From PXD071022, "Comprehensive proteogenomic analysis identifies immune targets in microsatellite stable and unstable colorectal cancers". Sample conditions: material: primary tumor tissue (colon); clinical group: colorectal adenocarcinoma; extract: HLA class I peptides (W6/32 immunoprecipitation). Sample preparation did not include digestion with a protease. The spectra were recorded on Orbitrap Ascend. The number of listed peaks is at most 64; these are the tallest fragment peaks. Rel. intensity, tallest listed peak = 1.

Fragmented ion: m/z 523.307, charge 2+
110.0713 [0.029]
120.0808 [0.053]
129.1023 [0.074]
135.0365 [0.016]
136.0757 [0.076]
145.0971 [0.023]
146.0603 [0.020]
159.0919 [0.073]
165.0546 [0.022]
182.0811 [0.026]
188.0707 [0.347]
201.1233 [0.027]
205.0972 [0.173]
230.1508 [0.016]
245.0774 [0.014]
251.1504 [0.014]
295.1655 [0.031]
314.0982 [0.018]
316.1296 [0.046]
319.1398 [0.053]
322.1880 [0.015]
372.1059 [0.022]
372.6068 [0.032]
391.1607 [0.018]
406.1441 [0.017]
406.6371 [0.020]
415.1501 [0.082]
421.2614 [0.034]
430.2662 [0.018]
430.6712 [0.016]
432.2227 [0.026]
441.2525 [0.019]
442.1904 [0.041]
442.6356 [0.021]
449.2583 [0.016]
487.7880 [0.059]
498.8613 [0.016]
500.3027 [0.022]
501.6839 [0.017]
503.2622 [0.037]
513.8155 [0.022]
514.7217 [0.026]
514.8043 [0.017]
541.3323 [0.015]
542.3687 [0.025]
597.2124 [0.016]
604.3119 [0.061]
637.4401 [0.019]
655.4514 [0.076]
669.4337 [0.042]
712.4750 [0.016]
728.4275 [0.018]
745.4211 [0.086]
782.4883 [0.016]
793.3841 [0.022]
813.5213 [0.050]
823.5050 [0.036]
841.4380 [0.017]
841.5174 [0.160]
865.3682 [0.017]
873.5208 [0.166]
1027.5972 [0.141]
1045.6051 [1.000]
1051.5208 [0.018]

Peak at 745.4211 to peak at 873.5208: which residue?
A residue mass of 128.0950, that of lysine (K), matches the observed gap of 128.0997.

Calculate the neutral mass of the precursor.
1044.599 Da [(m/z − 1.00728) × 2].

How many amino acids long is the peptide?
Its length is 9 residues.

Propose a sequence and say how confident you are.
ATKKLIGEW (confidence 0.99)

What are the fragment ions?
1045.6051 = p, 205.0972 = y1, 873.5208 = y7, 841.5174 = b8, 745.4211 = y6, 655.4514 = b6, 159.0919 = imm. W, 487.7880 = y8^2, 813.5213 = a8, 316.1296 = y2-18, 823.5050 = b8-18, 421.2614 = b8^2, 542.3687 = b5, 145.0971 = a2, 637.4401 = b6-18, 391.1607 = y3, 712.4750 = b7

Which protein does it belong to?
Mediator of RNA polymerase II transcription subunit 13 (MED13, Q9UHV7), residues 228 to 236.

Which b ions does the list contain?
b5, b6, b7 and b8.

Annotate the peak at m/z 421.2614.
m/z 421.2614 is identified as b8^2, representing the first 8 residues (ATKKLIGE), charge 2+.

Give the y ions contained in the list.
y1, y3, y6, y7 and y8.